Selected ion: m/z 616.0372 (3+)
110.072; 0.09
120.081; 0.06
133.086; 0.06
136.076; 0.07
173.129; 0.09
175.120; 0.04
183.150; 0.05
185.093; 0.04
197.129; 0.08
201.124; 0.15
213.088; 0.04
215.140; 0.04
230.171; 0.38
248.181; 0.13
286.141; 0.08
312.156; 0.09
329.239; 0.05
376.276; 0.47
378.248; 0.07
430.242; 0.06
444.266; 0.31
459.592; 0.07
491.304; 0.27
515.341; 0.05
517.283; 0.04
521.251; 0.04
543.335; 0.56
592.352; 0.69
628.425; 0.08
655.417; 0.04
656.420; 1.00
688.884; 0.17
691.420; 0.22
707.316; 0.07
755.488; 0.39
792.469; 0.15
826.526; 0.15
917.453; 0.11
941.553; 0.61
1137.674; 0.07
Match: [TMT6plex]-VDVIVAN[Deamidated]LTVTDK[TMT6plex]
Confidence: firm, 99%
Formula: C77[13C]8H146N16[15N]2O26; Theoretical neutral mass: 1845.0865 Da; Error: +1.8 ppm; Intensity explained: 81%; Protein: Cadherin-2 (Cdh2, P15116); Position in protein: 396-408; Observed mass: 1845.090 Da; Order taken from the database: none
Matched peaks:
376.276: y1
491.304: y2
592.352: y3
691.420: y4
792.469: y5
329.239: b1
444.266: b2
543.335: b3
656.420: b4
755.488: b5
826.526: b6
941.553: b7
1137.674: b9-H2O
515.341: a3
628.425: a4
173.129: internal TV-CO
197.129: internal LT-H2O
201.124: internal TV
215.140: internal LT
286.141: internal VAN[Deamidated]
230.171: intact tag

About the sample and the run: Organism(s): Mus musculus. Sample details: strain: C57BL/6J; material: pancreatic islets.